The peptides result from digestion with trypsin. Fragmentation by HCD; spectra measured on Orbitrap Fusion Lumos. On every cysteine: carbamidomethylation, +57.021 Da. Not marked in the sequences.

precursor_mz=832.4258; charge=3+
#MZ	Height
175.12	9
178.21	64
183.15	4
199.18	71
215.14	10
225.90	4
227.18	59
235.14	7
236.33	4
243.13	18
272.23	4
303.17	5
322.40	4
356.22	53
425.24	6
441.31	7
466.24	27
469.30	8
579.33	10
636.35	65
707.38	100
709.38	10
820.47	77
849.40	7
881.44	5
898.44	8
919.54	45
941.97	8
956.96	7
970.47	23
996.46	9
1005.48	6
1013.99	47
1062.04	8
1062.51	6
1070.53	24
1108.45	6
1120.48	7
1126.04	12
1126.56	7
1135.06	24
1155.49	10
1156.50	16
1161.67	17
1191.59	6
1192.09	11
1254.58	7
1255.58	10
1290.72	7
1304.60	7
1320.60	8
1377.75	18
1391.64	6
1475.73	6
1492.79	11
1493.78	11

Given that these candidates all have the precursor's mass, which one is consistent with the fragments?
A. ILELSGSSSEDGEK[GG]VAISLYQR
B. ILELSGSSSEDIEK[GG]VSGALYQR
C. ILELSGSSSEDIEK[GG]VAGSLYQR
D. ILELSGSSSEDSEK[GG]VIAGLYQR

ILELSGSSSEDSEK[GG]VIAGLYQR, choice D. The counts of b and y ions that match are 17 for A, 17 for B, 16 for C and 22 for D.

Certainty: 99%
Identified fragments: y1 at 175.12, a2 at 199.18, internal-LE-CO at 215.14, b2 at 227.18, internal-LE at 243.13, y2 at 303.17, b3 at 356.22, a4 at 441.31, y3 at 466.24, b4 at 469.30, y4 at 579.33, y5 at 636.35, y6 at 707.38, y7 at 820.47, y15 2+ at 898.44, y8 at 919.54, y16 2+ at 941.97, y17 2+ at 970.47, y18-NH3 2+ at 1005.48, y18 2+ at 1013.99, y19 2+ at 1070.53, y20-H2O 2+ at 1126.04, y20 2+ at 1135.06, y9 at 1161.67, y21 2+ at 1191.59, y21 2+ iso1 at 1192.09, y10 at 1290.72, y11 at 1377.75, y12 at 1492.79